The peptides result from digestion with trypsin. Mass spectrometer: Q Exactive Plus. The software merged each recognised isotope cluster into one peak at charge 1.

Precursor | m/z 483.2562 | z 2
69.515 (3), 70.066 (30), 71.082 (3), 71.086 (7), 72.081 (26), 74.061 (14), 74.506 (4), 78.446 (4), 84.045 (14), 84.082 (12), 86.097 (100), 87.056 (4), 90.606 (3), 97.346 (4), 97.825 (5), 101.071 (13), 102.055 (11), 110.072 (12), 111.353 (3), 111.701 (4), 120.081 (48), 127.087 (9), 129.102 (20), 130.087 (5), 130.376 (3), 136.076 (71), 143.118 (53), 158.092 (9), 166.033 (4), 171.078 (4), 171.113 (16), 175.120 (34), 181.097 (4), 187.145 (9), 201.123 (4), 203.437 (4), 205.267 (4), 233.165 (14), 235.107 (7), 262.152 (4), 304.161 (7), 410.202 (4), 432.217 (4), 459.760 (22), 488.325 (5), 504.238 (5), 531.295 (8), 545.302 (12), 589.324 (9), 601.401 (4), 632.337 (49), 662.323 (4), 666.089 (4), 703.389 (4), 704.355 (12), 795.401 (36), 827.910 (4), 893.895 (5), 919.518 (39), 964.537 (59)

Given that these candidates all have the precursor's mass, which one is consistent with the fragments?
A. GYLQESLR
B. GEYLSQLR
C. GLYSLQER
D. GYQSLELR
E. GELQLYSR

C, which is GLYSLQER. Number of matched b and y ions: 2 for A, 1 for B, 7 for C, 1 for D and 3 for E.

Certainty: 99%
Annotation:
84.05: Imm-E-H2O
86.10: Imm-L/I
101.07: Imm-Q
102.06: Imm-E
136.08: Imm-Y
143.12: a2
158.09: y1-NH3
171.11: b2
175.12: y1
201.12: internal-SL
304.16: y2
432.22: y3
545.30: y4
632.34: y5
795.40: y6